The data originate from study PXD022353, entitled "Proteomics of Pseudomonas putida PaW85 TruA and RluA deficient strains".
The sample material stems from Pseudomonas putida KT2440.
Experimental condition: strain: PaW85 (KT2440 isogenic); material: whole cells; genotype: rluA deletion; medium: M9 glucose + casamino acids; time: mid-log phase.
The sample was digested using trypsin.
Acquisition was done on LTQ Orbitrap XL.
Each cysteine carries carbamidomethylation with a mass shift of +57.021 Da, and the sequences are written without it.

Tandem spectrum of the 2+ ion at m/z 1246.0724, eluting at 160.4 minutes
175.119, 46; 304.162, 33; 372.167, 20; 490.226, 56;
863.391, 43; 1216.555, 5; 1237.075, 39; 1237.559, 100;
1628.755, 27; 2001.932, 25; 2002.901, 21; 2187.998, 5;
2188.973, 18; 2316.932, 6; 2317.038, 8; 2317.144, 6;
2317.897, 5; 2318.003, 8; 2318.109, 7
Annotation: y1 +R at 175.119; y2 +E at 304.162; y4 +GE at 490.226; y7 +PFE at 863.391; b3 +YAH at 372.167; b14 at 1628.755; b17 +PFE at 2001.932; b19 +GE at 2187.998; b20 +E at 2317.038; y17-H2O at 2002.901; prec-H2O 2+ at 1237.075; prec-NH3 2+ at 1237.559
Top candidate: YAHVTFFFSGGREEPFEGEER
Posterior probability: 90%
Calculated mass: 2490.1240 Da | Mass error: +2.5 ppm | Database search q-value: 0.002 | Species: Pseudomonas putida | Neutral mass: 2490.130 Da